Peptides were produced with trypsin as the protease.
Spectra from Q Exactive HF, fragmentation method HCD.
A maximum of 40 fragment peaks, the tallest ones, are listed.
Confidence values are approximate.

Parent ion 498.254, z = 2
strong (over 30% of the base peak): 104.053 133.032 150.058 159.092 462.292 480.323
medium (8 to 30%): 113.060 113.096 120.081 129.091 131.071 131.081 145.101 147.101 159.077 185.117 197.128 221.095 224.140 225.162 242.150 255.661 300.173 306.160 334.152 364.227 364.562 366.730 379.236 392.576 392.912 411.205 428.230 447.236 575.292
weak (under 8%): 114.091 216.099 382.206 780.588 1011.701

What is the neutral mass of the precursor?
(m/z − 1.00728) × 2 = 994.493 Da.

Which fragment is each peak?
y1 +M 150.06; y2 +A 221.10; b2 +QL 242.15; b3 +W 428.23; b4 +F 575.29; b2-H2O 224.14; b3-NH3 411.21; int. LWF 447.24; Imm-M 104.05; Imm-F 120.08; Imm-W 159.09

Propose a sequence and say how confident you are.
QLWFISAM
Estimated confidence: 98%

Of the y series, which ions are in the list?
y1 and y2.

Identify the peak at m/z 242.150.
The ion at m/z 242.150 is b2, corresponding to the first 2 residues (QL), charge 1+.